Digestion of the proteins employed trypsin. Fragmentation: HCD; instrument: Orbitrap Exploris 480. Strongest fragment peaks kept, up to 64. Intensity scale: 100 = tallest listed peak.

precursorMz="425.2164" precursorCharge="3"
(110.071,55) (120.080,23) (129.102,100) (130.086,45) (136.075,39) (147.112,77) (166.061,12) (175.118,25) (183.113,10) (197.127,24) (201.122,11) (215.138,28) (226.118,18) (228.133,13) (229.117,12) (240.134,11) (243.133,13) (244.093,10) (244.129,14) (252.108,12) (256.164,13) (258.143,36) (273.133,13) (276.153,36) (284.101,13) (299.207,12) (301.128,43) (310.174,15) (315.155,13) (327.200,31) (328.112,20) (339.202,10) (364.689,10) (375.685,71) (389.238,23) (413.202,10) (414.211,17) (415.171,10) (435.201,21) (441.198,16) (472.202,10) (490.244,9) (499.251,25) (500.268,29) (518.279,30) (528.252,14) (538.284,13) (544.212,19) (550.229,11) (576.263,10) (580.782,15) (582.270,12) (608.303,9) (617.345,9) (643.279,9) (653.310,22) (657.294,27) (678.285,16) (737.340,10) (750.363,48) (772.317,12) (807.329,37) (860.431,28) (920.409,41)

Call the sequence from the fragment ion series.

A neutral mass of 1272.627 Da follows from the precursor at m/z 425.2164 with charge 3+.

y series, C-terminal end first, starting from the mass of water plus a proton (19.018):
y1 147.112: +128.094 = K
y2 276.153: +129.041 = E
y3 389.238: +113.085 = L/I
y4 518.279: +129.041 = E
y5 617.345: +99.066 = V
y7 860.431: +243.086 = a gap that fits D + Q, or E + N, or G + W (order open)
Last y ion to whole peptide (MH+): 413.20 = residues left unassigned

Reading the b ions from the N-terminus, with a proton (1.007) as the start:
b(n) 414.211: +413.204 = residues left unassigned
b(n) 528.252: +114.041 = N
b(n) 657.294: +129.042 = E

Combined: [gap 413.204]NEVELEK. These steps give only the mass of each gap. I and L are not distinguished.

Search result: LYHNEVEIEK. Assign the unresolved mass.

Gap 413.204 -> LYH (413.206)
Whole peptide: calculated 1272.635 Da, measured 1272.627.

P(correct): 99%
Fragment ions:
147.112 → y1
276.153 → y2
389.238 → y3
518.279 → y4
617.345 → y5
860.431 → y7
499.251 → y8++
580.782 → y9++
414.211 → b3
528.252 → b4
657.294 → b5
129.102 → y1-H2O
130.086 → y1-NH3
258.143 → y2-H2O
500.268 → y4-H2O
364.689 → y6-H2O++
490.244 → y8-H2O++
415.171 → int. YHN
472.202 → int. NEVE
544.212 → int. YHNE
110.071 → imm(H)
136.075 → imm(Y)
Probably co-isolated: IDKLEQDMER (3+, m/z 426.21): y1 175.118, b2 229.117, y3 435.201, y4 550.229, y5 678.285, y6 807.329, y7 920.409